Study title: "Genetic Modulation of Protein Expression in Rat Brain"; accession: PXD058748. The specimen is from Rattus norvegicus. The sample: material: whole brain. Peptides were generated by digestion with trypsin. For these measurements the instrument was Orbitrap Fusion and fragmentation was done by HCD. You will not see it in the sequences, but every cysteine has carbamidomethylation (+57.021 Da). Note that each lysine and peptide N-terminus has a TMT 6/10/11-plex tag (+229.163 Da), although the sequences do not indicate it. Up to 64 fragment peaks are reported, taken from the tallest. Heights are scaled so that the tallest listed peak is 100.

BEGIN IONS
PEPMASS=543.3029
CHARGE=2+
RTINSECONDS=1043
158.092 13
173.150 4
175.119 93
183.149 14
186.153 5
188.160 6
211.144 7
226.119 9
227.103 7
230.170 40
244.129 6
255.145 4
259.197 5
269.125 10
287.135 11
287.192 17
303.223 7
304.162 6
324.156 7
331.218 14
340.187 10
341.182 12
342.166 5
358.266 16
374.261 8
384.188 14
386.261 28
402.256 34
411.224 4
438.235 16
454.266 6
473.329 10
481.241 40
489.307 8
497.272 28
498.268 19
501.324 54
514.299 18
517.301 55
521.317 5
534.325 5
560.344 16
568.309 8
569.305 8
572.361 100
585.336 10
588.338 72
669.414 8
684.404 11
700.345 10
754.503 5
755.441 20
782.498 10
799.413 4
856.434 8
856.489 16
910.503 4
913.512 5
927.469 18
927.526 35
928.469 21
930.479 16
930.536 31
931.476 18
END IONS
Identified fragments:
158.09: y1-NH3
175.12: y1
230.17: intact tag
259.20: a1
287.14: y2-NH3
287.19: b1
304.16: y2
324.16: PPE internal
342.17: y6-NH3^2
358.27: a2
384.19: y3-NH3
386.26: b2
481.24: y4-NH3
489.31: a3
498.27: y4
517.30: b3
560.34: a4
569.31: y5
588.34: b4
700.35: y6
799.41: y7
Sequence: GVMAPPER
P(correct): 99%
Lower-ranked matches: -
PTMs: only the fixed ones; Mass error: +1.0 ppm; Intensity explained: 43%
Probable second peptide in the scan: TAVAPIER (2+, m/z 543.33): b2 402.26, b3 501.32, y4 514.30, b4 572.36, y5 585.34, b5 669.41, y6 684.40, y7 755.44, b6 782.50